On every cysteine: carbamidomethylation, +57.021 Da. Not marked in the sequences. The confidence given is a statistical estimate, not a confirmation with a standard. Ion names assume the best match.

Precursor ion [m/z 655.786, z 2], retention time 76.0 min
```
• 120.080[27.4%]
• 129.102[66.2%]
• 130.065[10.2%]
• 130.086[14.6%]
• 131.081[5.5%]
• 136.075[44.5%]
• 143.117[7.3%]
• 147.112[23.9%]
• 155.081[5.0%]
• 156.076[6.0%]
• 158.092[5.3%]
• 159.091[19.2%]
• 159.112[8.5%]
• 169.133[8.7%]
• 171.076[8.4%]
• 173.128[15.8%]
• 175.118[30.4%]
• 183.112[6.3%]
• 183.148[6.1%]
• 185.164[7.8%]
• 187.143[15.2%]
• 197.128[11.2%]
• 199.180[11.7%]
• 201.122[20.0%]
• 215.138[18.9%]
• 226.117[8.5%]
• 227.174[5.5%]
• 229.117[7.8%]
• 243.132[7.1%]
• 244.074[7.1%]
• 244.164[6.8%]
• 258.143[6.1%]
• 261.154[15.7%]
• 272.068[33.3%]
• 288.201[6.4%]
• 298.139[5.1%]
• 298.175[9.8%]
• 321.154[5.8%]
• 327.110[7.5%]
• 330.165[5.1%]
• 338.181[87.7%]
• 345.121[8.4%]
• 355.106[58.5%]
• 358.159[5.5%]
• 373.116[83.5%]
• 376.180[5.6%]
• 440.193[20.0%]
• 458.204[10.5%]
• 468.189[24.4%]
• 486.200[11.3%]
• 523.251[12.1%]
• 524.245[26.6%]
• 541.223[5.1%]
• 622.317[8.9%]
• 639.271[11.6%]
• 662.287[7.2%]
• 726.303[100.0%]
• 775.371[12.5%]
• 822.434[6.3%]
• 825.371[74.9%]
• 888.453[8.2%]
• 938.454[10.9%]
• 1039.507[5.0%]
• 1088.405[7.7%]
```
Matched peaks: 175.118 y_1 +R; 338.181 y_2 +Y; 524.245 y_4 +AD; 639.271 y_5 +D; 726.303 y_6 +S; 825.371 y_7 +V; 938.454 y_8 +L; 1039.507 y_9 +T; 272.068 b_2 +CQ(-nh3); 373.116 b_3 +T; 486.200 b_4 +L; 158.092 y_1-NH3; 321.154 y_2-NH3; 355.106 b_3-H2O; 468.189 b_4-H2O; 244.074 a_2; 345.121 a_3; 458.204 a_4; 187.143 int. TL-CO; 197.128 int. TL-H2O; 215.138 int. TL; 136.075 imm Y
Candidates: {"CQ(-nh3)TLVSDADYR": "very likely, 90%"}
Calculated monoisotopic mass: 1309.5609 Da | Intensity explained: 59% | Protein match: Nebulin (Neb, A0A571BF58) | Protein's organism: Mus musculus | Order not fixed by the main ion series: C1-Q2, A8-D9

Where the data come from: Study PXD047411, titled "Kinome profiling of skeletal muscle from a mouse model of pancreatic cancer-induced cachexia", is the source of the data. Source species: Mus musculus. The sample: strain: C57BL/6J; material: quadriceps muscle; extract: multiplexed kinase inhibitor bead enrichment. Cleaved with trypsin. Which instrument and fragmentation? Q Exactive HF and HCD.